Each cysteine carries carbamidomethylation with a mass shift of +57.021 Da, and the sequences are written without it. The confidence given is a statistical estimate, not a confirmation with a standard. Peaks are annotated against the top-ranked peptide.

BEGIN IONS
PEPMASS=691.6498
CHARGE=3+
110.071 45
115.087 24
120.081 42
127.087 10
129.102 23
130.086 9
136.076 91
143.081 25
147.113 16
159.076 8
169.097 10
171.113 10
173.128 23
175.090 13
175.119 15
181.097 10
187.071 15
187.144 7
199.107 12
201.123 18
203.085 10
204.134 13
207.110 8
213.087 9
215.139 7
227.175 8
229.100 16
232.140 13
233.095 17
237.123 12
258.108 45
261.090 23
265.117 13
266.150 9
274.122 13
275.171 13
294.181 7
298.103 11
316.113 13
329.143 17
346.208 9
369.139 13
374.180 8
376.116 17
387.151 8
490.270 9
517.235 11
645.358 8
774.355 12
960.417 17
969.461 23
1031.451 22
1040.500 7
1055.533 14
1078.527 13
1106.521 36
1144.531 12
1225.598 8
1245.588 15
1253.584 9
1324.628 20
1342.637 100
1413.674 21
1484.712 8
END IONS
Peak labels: 110.071 -> Imm-H, 115.087 -> a2+, 120.081 -> Imm-F, 143.081 -> b2+, 237.123 -> y2+, 258.108 -> int DAA, 274.122 -> b3+, 298.103 -> int EDA-H2O, 316.113 -> int EDA, 329.143 -> int DAAA, 374.180 -> y3+, 376.116 -> int MED, 387.151 -> int EDAA, 774.355 -> y6+, 960.417 -> y8+, 1031.451 -> y9+, 1144.531 -> y10+, 1245.588 -> y11+, 1324.628 -> y12-H2O+, 1342.637 -> y12+, 1413.674 -> y13+, 1484.712 -> y14+
Candidate: AAMEDAAAPTLAADREDHFA - firm
Molecular formula: C87H133N25O32S; Calculated monoisotopic mass: 2071.9269 Da; Matched intensity: 45%; Termini: one end was not made by the enzyme; Residues whose order the peaks leave open: E4-A6, A13-D14, R15-D17, F19-A20

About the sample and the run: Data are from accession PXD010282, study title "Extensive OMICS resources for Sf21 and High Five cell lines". Species listed for the study: Spodoptera frugiperda and Trichoplusia ni. The sample: strain: Sf21; material: cells; extract: tryptic peptides, high pH reversed-phase prefractionated; method: MaxQuant Andromeda peak list, HCD FTMS. Cleaved with trypsin. Charge deconvolution was applied to those fragments whose charge was readable.